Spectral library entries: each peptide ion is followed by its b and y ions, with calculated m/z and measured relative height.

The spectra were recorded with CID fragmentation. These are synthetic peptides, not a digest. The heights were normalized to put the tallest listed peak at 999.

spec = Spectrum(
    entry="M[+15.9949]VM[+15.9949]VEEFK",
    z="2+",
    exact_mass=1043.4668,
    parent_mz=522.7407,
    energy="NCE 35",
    peaks={147.113: (3, "y1"), 247.111: (182, "b2"), 294.181: (433, "y2"), 326.171: (2, "y5^2"), 394.146: (183, "b3"), 399.689: (53, "y6^2"), 423.224: (144, "y3"), 449.223: (60, "y7^2"), 493.215: (138, "b4"), 552.266: (260, "y4"), 622.258: (117, "b5"), 651.335: (367, "y5"), 751.300: (301, "b6"), 798.370: (999, "y6"), 897.439: (66, "y7"), 898.369: (127, "b7")}
)

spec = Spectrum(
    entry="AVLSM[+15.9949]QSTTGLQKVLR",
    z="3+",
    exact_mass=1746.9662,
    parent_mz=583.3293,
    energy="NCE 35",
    peaks={171.113: (23, "b2"), 175.119: (2, "y1"), 258.187: (4, "y4^2"), 284.197: (36, "b3"), 288.203: (2, "y2"), 322.216: (2, "y5^2"), 371.229: (15, "b4"), 378.758: (8, "y6^2"), 387.271: (9, "y3"), 407.269: (14, "y7^2"), 457.793: (12, "y8^2"), 508.317: (25, "y9^2"), 515.366: (17, "y4"), 518.264: (23, "b5"), 551.833: (68, "y10^2"), 643.425: (18, "y5"), 646.323: (18, "b6"), 681.358: (9, "b13^2"), 689.380: (106, "y12^2"), 730.893: (4, "b14^2"), 732.896: (605, "y13^2"), 733.355: (605, "b7"), 756.509: (4, "y6"), 787.435: (5, "b15^2"), 789.438: (999, "y14^2"), 813.531: (3, "y7"), 834.403: (4, "b8"), 838.972: (7, "y15^2"), 935.450: (1, "b9"), 992.472: (3, "b10"), 1102.658: (1, "y10"), 1105.556: (1, "b11")}
)

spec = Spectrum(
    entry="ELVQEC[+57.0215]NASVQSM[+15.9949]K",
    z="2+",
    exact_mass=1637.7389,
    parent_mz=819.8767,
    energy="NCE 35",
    peaks={243.134: (30, "b2"), 294.148: (73, "y2"), 342.202: (39, "b3"), 381.180: (499, "y3"), 470.261: (79, "b4"), 509.239: (840, "y4"), 520.729: (3, "y9^2"), 585.250: (51, "y10^2"), 599.304: (124, "b5"), 608.307: (342, "y5"), 649.279: (999, "y11^2"), 695.339: (981, "y6"), 698.813: (757, "y12^2"), 755.355: (69, "y13^2"), 759.334: (98, "b6"), 766.376: (309, "y7"), 873.377: (63, "b7"), 880.419: (354, "y8"), 944.414: (289, "b8"), 1031.446: (77, "b9"), 1040.450: (720, "y9"), 1130.515: (412, "b10"), 1169.493: (626, "y10"), 1258.573: (264, "b11"), 1297.551: (249, "y11"), 1345.605: (35, "b12"), 1396.620: (16, "y12"), 1492.641: (67, "b13")}
)

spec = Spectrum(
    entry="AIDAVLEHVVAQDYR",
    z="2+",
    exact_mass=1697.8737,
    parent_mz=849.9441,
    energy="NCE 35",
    peaks={300.155: (74, "b3"), 338.182: (876, "y2"), 371.193: (106, "b4"), 425.227: (34, "b8^2"), 453.209: (84, "y3"), 470.261: (140, "b5"), 494.254: (54, "y8^2"), 524.295: (9, "b10^2"), 558.775: (13, "y9^2"), 581.268: (149, "y4"), 583.345: (44, "b6"), 615.317: (98, "y10^2"), 652.305: (481, "y5"), 664.852: (107, "y11^2"), 681.357: (1, "b13^2"), 700.370: (391, "y12^2"), 712.388: (82, "b7"), 751.373: (745, "y6"), 757.884: (208, "y13^2"), 814.426: (33, "y14^2"), 849.446: (1, "b8"), 850.442: (12, "y7"), 948.515: (480, "b9"), 987.501: (999, "y8"), 1047.583: (398, "b10"), 1116.543: (635, "y9"), 1118.620: (202, "b11"), 1229.627: (679, "y10"), 1246.679: (122, "b12"), 1328.696: (82, "y11"), 1361.706: (833, "b13"), 1399.733: (16, "y12"), 1514.760: (22, "y13"), 1524.769: (38, "b14")}
)

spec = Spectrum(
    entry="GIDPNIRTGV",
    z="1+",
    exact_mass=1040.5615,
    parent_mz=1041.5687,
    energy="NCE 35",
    peaks={383.193: (1, "b4"), 432.257: (3, "y4"), 497.235: (1, "b5"), 545.341: (5, "y5"), 610.320: (3, "b6"), 659.383: (1, "y6"), 756.436: (999, "y7"), 766.421: (8, "b7"), 867.468: (3, "b8"), 871.463: (3, "y8"), 924.490: (2, "b9"), 984.547: (1, "y9")}
)

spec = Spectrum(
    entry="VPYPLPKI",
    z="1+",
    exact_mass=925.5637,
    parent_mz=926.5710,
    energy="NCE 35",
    peaks={260.197: (5, "y2"), 357.250: (532, "y3"), 360.192: (39, "b3"), 457.245: (34, "b4"), 470.334: (24, "y4"), 567.386: (999, "y5"), 570.329: (540, "b5"), 667.381: (31, "b6"), 730.450: (348, "y6"), 795.476: (430, "b7"), 827.503: (202, "y7")}
)